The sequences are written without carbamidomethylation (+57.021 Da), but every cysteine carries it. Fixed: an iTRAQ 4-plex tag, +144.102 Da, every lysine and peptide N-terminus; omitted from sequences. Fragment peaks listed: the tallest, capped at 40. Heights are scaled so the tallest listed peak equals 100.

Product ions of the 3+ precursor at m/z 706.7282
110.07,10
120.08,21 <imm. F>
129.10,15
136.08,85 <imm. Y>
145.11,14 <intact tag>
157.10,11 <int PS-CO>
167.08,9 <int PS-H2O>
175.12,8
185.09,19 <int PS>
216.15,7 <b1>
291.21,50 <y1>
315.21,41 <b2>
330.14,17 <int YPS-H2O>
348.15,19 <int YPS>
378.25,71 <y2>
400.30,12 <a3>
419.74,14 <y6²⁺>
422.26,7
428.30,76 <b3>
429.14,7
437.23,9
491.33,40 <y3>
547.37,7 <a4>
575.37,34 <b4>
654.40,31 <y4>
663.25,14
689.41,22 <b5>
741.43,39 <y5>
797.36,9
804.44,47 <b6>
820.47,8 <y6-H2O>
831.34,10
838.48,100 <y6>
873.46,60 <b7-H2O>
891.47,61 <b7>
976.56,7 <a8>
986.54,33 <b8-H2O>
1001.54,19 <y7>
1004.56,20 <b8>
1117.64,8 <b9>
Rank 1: AVIFNDSLLYPSYLSK
How sure: confident, 99%
Alternatives: none close
Theoretical neutral mass: 2117.1652 Da; Intensity explained: 92%; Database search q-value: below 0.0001; Source protein: Transmembrane epididymal protein 1A (Teddm1a, Q810U2); Residues: 28-43; Measured neutral mass: 2117.163 Da; Order not fixed by the main ion series: none

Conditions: Species: Mus musculus. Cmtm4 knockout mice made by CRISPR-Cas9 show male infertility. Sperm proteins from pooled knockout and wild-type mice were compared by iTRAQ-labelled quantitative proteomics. Sample conditions: material: sperm; itraq mix: Cmtm4 knockout and wild type. Digested with trypsin. Source instrument: Q Exactive.